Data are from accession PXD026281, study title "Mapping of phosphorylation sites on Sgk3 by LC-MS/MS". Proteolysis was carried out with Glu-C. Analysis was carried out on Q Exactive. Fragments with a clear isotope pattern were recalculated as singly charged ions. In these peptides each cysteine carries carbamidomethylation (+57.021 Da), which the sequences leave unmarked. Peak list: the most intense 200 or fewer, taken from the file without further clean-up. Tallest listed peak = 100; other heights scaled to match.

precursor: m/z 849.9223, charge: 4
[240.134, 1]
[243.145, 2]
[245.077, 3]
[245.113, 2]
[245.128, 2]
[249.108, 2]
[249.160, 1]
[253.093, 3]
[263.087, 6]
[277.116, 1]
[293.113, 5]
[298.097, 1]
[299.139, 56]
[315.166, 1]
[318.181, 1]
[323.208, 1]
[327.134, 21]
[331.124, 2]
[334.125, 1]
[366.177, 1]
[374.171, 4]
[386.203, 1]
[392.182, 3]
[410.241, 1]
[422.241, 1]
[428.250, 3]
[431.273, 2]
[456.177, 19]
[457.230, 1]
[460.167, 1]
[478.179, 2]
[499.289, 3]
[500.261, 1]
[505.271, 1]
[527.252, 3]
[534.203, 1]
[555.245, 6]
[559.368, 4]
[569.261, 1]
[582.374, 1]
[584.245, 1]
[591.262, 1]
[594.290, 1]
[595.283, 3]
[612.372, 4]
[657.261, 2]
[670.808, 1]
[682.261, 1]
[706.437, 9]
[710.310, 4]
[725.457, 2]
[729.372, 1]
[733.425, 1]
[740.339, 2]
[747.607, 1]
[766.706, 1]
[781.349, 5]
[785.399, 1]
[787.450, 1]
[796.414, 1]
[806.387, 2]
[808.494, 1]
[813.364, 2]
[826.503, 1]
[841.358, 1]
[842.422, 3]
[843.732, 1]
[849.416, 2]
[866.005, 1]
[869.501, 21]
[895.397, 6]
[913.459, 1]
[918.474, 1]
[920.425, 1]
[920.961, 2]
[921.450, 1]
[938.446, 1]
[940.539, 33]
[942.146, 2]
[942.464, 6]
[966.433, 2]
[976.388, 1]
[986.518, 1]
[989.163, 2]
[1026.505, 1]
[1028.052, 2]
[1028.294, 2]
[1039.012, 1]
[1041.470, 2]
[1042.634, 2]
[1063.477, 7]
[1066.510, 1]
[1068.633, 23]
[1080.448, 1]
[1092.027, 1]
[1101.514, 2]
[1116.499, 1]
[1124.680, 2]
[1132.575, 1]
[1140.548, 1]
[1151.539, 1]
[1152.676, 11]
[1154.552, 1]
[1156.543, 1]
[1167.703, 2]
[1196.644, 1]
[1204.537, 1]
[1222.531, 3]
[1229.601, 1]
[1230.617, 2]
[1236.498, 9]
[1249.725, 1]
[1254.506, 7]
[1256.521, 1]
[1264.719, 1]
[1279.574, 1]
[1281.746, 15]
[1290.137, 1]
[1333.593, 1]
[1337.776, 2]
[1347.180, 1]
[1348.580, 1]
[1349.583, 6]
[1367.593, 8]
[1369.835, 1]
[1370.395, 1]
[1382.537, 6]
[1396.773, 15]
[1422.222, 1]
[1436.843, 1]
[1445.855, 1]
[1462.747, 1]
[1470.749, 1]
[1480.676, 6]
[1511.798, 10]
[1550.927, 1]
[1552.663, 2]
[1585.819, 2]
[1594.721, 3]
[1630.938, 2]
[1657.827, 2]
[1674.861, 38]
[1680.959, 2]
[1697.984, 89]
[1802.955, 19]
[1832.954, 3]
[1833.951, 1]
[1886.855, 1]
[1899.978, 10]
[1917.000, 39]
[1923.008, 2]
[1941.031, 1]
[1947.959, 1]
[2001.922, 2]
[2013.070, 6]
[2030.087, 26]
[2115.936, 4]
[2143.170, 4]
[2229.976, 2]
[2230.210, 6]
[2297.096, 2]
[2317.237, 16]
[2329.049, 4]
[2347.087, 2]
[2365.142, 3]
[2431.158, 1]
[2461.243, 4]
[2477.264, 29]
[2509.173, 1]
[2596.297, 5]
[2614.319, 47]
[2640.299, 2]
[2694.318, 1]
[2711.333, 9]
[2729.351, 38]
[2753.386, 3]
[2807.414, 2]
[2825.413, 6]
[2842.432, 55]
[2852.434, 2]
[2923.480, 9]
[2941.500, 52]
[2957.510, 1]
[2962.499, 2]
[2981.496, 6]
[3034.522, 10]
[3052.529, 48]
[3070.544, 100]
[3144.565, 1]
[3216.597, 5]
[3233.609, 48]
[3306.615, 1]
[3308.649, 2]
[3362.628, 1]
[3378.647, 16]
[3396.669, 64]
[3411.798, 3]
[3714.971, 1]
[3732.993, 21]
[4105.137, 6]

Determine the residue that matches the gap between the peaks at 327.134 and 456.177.
Measured gap 129.043 versus residue mass 129.043: a match to glutamate (E).

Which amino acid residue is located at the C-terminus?
Alanine, i.e. A.

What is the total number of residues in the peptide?
28 residues in total.

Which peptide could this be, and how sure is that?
{"YYEVLDHCSSILNKYDDNVKAYFKRGKA": "99%"}

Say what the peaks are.
431.273 is y4, 559.368 is y5, 706.437 is y6, 869.501 is y7, 940.539 is y8, 1068.633 is y9, 1167.703 is y10, 1281.746 is y11, 1396.773 is y12, 1511.798 is y13, 1674.861 is y14, 1802.955 is y15, 1917.000 is y16, 2030.087 is y17, 2143.170 is y18, 2230.210 is y19, 2317.237 is y20, 2477.264 is y21, 2614.319 is y22, 2729.351 is y23, 2842.432 is y24, 2941.500 is y25, 3070.544 is y26, 3233.609 is y27, 327.134 is b2, 456.177 is b3, 555.245 is b4, 1080.448 is b8, 584.245 is b9++, 1254.506 is b10, 1367.593 is b11, 1480.676 is b12, 1594.721 is b13, 2115.936 is b17, 2229.976 is b18, 2329.049 is b19, 1264.719 is y11-NH3, 1657.827 is y14-NH3, 1899.978 is y16-NH3, 2013.070 is y17-NH3, 1230.617 is y21-NH3++, 2596.297 is y22-H2O, 2711.333 is y23-H2O, 2825.413 is y24-NH3, 2923.480 is y25-H2O, 1462.747 is y25-NH3++, 3052.529 is y26-H2O, 3216.597 is y27-NH3, 1236.498 is b10-H2O, 1349.583 is b11-H2O, 299.139 is a2, 527.252 is a4, 3396.669 is precursor, 243.145 is internal-NK, 253.093 is internal-DH, 293.113 is internal-YE, 298.097 is internal-HC, 366.177 is internal-LDH, 374.171 is internal-YEV-H2O, 392.182 is internal-YEV, 428.250 is internal-SILN, 457.230 is internal-EVLD

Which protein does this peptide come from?
AH receptor-interacting protein (AIP, O00170), residues 247 to 274.

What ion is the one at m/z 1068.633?
The peak at m/z 1068.633 is assigned to y9, which represents the last 9 residues (KAYFKRGKA), charge 1+.

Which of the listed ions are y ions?
y4, y5, y6, y7, y8, y9, y10, y11, y12, y13, y14, y15, y16, y17, y18, y19, y20, y21, y22, y23, y24, y25, y26 and y27.